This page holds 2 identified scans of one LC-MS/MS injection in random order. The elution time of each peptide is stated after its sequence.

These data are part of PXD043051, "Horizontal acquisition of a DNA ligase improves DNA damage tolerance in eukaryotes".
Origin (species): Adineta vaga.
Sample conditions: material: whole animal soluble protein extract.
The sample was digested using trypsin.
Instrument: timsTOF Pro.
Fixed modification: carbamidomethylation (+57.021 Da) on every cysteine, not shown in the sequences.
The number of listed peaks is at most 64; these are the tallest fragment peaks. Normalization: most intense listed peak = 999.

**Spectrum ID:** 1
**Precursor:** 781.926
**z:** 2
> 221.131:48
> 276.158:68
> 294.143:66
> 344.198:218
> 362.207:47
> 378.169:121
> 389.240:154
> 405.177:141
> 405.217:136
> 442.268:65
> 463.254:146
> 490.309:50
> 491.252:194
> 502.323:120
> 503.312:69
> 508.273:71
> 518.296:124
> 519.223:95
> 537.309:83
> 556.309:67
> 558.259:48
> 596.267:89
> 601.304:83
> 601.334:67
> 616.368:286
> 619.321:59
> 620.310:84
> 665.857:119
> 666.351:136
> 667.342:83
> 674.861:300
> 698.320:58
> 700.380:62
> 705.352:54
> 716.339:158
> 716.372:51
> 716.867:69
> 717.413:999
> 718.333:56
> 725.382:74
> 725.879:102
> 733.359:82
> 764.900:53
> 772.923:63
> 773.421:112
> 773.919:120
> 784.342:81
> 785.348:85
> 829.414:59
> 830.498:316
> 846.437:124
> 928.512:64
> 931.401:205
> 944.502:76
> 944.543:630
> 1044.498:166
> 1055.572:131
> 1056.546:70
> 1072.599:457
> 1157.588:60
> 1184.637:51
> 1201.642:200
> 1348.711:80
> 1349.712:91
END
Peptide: LTFEQNITNLIEK
Probability: 99%
Fragment annotation: 276.158 y2, 344.198 b3-H2O, 362.207 b3, 378.169 TFE internal, 389.240 y3, 405.177 FEQ internal, 442.268 ITNL internal, 463.254 a4, 491.252 b4, 502.323 y4, 519.223 FEQN internal, 601.304 b5-H2O, 601.334 y10^2, 616.368 y5, 665.857 y11-H2O^2, 666.351 y11-NH3^2, 674.861 y11^2, 700.380 y6-NH3, 716.372 y12-H2O^2, 716.867 y12-NH3^2, 717.413 y6, 725.382 y12^2, 725.879 y12^2 13C, 733.359 b6, 772.923 precursor-H2O^2, 773.421 precursor-NH3^2, 773.919 precursor-NH3^2 13C, 829.414 b7-NH3, 830.498 y7, 846.437 b7, 944.543 y8, 1044.498 b9-NH3, 1055.572 y9-NH3, 1072.599 y9, 1157.588 b10-NH3, 1201.642 y10, 1348.711 y11, 1349.712 y11 13C
Recorded at 77.5 min

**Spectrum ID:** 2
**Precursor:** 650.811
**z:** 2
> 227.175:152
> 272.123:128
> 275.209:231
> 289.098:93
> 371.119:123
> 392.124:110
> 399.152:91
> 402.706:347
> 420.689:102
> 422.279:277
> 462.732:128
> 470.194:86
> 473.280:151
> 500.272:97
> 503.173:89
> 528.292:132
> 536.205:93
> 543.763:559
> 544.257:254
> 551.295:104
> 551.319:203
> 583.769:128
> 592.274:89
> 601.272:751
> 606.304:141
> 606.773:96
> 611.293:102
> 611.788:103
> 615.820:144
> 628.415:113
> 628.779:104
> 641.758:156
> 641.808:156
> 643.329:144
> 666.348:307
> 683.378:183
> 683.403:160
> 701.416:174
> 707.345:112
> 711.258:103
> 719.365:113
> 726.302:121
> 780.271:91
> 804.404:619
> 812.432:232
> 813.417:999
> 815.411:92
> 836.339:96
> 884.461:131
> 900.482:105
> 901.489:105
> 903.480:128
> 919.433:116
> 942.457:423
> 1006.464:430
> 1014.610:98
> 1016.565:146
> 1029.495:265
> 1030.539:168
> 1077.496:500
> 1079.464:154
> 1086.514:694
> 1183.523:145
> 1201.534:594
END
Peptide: VDGSEFDEFKK
Probability: 99%
Fragment annotation: 272.123 b3, 275.209 y2, 422.279 y3, 462.732 y7-H2O^2, 470.194 b5-H2O, 543.763 y9^2, 551.319 y4, 592.274 y10-H2O^2, 601.272 y10^2, 641.808 precursor-H2O^2, 666.348 y5, 813.417 y6, 942.457 y7, 1029.495 y8, 1086.514 y9, 1183.523 y10-H2O, 1201.534 y10
Recorded at 39.8 min